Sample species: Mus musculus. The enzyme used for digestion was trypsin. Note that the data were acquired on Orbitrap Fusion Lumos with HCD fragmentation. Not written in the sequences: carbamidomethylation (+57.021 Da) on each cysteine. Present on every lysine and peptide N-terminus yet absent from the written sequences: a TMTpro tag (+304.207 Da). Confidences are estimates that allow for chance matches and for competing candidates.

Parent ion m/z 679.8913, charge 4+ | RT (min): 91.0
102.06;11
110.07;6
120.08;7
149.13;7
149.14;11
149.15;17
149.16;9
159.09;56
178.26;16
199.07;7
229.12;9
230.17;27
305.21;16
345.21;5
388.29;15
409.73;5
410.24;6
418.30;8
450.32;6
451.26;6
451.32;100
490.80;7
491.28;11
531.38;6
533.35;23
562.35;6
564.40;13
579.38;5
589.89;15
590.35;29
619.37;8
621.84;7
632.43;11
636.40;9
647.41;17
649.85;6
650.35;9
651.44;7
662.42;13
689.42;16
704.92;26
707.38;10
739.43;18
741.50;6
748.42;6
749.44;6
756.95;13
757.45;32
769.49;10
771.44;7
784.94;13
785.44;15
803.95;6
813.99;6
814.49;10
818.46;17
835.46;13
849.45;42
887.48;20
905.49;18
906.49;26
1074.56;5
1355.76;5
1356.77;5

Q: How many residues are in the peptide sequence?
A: It has 16 residues.

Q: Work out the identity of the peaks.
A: 451.32 = y_1, 159.09 = imm. W, 590.35 = b_3, 887.48 = b_6-H2O, 905.49 = b_6, 818.46 = b_5, 305.21 = tag ion, 689.42 = b_4, 564.40 = y_2, 756.95 = y_8++, 102.06 = imm. E, 491.28 = b_2, 619.37 = internal GEK, 651.44 = y_3, 562.35 = a_3, 748.42 = internal GEKE

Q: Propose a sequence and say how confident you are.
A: ADVVESWIGEKENSLK
Reliability: very high

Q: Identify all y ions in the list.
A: y1, y2, y3 and y8.